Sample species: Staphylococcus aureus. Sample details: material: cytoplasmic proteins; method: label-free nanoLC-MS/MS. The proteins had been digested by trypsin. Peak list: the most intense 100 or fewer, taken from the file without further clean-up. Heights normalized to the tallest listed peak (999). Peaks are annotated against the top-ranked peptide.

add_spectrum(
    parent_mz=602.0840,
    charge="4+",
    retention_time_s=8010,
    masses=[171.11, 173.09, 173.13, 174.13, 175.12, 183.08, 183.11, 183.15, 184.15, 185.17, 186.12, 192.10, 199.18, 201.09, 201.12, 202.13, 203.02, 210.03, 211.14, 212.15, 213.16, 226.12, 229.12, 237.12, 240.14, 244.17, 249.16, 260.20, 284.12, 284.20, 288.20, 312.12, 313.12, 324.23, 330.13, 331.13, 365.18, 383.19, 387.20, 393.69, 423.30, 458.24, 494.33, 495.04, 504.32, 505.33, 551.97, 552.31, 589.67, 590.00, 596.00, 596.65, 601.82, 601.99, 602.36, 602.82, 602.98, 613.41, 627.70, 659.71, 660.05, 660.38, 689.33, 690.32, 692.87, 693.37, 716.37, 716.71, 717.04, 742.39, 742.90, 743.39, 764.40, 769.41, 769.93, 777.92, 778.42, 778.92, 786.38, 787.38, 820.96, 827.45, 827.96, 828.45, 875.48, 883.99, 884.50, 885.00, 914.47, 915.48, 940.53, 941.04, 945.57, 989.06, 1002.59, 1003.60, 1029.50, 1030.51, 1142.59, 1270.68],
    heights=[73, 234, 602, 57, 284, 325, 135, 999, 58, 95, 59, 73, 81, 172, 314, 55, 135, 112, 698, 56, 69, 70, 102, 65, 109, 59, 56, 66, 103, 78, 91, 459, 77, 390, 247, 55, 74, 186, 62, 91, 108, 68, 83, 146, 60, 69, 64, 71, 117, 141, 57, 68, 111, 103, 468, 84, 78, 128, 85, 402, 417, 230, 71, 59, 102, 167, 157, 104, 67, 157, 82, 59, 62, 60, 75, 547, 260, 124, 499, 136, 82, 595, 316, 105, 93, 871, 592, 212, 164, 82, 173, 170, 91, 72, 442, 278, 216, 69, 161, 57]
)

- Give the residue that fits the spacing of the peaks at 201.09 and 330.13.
  Gap 129.04: glutamate (E), residue mass 129.04.

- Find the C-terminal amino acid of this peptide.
  Arginine [R].

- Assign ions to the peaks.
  {"175.12": "y1 +R", "387.20": "y3 +PD", "689.33": "y6 +TSN", "786.38": "y7 +P", "393.69": "y7^2", "914.47": "y8 +K", "1029.50": "y9 +D", "1142.59": "y10 +I", "1270.68": "y11 +K", "692.87": "y12^2 +N", "742.39": "y13^2 +V", "777.92": "y14^2 +A", "827.45": "y15^2 +V", "551.97": "y15^3", "883.99": "y16^2 +I", "589.67": "y16^3", "940.53": "y17^2 +I", "989.06": "y18^2 +P", "659.71": "y18^3", "201.09": "b2 +EA", "330.13": "b3 +E", "769.41": "y14-17^2", "875.48": "y16-17^2", "183.08": "b2-18", "312.12": "b3-18", "173.09": "a2", "171.11": "int VA", "183.15": "int PI-28", "185.17": "int IV-28", "201.12": "int EV-28", "211.14": "int PI", "213.16": "int IV", "229.12": "int EV", "284.20": "int IVA", "324.23": "int PII", "423.30": "int VPII", "494.33": "int PIIVA", "184.15": "int PI-28 iso1", "202.13": "int EV-28 iso1", "212.15": "int PI iso1", "313.12": "b3-18 iso1", "331.13": "b3 iso1", "552.31": "y15^3 iso1", "590.00": "y16^3 iso1", "660.05": "y18^3 iso1", "660.38": "y18^3 iso2", "693.37": "y12^2 iso1", "742.90": "y13^2 iso1", "778.42": "y14^2 iso1", "778.92": "y14^2 iso2", "787.38": "y7 iso1", "827.96": "y15^2 iso1", "884.50": "y16^2 iso1", "885.00": "y16^2 iso2", "915.48": "y8 iso1", "941.04": "y17^2 iso1", "1030.51": "y9 iso1"}

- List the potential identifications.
  EAEVPIIVAVNKIDKPTSNPDR
Estimated confidence: confident

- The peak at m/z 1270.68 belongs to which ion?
  That's y11 at m/z 1270.68, in other words the last 11 residues (KIDKPTSNPDR), charge 1+.

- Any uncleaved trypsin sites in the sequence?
  Cleavage did not occur after K12; the total is 1.

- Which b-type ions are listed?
  b2 and b3.